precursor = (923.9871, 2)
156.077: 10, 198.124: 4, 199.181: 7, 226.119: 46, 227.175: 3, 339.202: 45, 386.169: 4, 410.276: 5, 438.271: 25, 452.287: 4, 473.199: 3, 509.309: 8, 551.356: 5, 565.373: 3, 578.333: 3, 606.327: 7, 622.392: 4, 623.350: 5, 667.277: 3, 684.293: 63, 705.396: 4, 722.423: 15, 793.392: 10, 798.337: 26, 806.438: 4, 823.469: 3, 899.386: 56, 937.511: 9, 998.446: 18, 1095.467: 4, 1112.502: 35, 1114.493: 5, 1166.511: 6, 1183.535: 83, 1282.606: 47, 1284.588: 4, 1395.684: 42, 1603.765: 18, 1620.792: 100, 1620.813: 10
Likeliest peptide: LIPQLVANVTNPNSTEH
Conf.: very high, 99%
Not ruled out: none
Mods: none
Elemental formula: C80H131N23O27
Calculated mass: 1845.9585 Da
Share of listed intensity explained: 88%
From protein: Importin subunit beta-1 (KPNB1, Q14974)
Species: Homo sapiens
Observed mass: 1845.960 Da
Residues whose order the peaks leave open: P3-Q4, P12-N13, T15-E16
Assigned peaks: {"y1": 156.077, "internal PQ-CO": 198.124, "a2": 199.181, "internal PQ": 226.119, "b2": 227.175, "internal IPQ": 339.202, "y3": 386.169, "internal PQLV": 438.271, "b4": 452.287, "y4": 473.199, "internal PQLVA": 509.309, "b5": 565.373, "internal PQLVAN": 623.350, "y6": 684.293, "y7": 798.337, "y8": 899.386, "y9": 998.446, "y10-NH3": 1095.467, "y10": 1112.502, "y11-NH3": 1166.511, "y11": 1183.535, "y12": 1282.606, "y13": 1395.684, "y15-NH3": 1603.765, "y15": 1620.792}

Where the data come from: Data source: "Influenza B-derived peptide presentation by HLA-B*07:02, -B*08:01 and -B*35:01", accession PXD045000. The specimen is from Homo sapiens. Sample conditions: strain: C1R.B*07:02; material: B-lymphoblastoid cells; genotype: transfected with HLA-B*07:02; treatment: uninfected; extract: HLA class I peptides immunopurified with W6/32 antibody; fraction: pool 3. The samples were not digested with a protease. Instrument for these spectra: Q Exactive.